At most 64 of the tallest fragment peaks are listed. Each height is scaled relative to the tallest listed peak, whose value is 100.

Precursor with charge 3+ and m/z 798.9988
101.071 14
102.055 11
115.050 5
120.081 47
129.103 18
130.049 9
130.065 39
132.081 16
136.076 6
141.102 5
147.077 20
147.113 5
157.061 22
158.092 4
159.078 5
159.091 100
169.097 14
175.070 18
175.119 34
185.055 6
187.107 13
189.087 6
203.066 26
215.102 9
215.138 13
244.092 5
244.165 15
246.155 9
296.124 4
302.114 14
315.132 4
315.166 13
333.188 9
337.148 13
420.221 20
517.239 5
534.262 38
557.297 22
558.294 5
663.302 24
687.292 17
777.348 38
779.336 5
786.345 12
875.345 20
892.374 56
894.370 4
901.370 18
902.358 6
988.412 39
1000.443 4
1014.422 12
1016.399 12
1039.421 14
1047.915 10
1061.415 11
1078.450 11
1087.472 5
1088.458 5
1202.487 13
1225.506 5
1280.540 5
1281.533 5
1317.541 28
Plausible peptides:
  SDVNN[+0.9840]RWDVDDWDNENSSAR - 60%
  SDVN[+0.9840]NRWDVDDWDNENSSAR - 40%
The doubt is over which residue is modified.
Source protein: Spectrin beta chain, non-erythrocytic 1 (SPTBN1, Q01082) | Location: 19-38 | Organism: Homo sapiens | Precursor neutral mass: 2393.975 Da
Ions assigned, taking the likeliest candidate: 175.12 -> y1+, 246.16 -> y2+, 333.19 -> y3+, 420.22 -> y4+, 534.26 -> y5+, 663.30 -> y6+, 777.35 -> y7+, 892.37 -> y8+, 1078.45 -> y9+, 203.07 -> b2+, 988.41 -> b8+, 1087.47 -> b9+, 1317.54 -> b11+, 158.09 -> y1-NH3+, 517.24 -> y5-NH3+, 875.35 -> y8-NH3+, 1088.46 -> y18-NH3++, 185.06 -> b2-H2O+, 175.07 -> a2+, 159.08 -> int. SA, 187.11 -> int. DV-CO, 215.10 -> int. DV, 244.09 -> int. NE, 302.11 -> int. WD, 102.06 -> imm E, 159.09 -> imm W

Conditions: Organism: Homo sapiens. Conditions of this sample: run type: fraction series; material: post-mortem brain tissue; clinical group: dementia; fraction: ERLIC fraction 18. The experiment used HCD for fragmentation.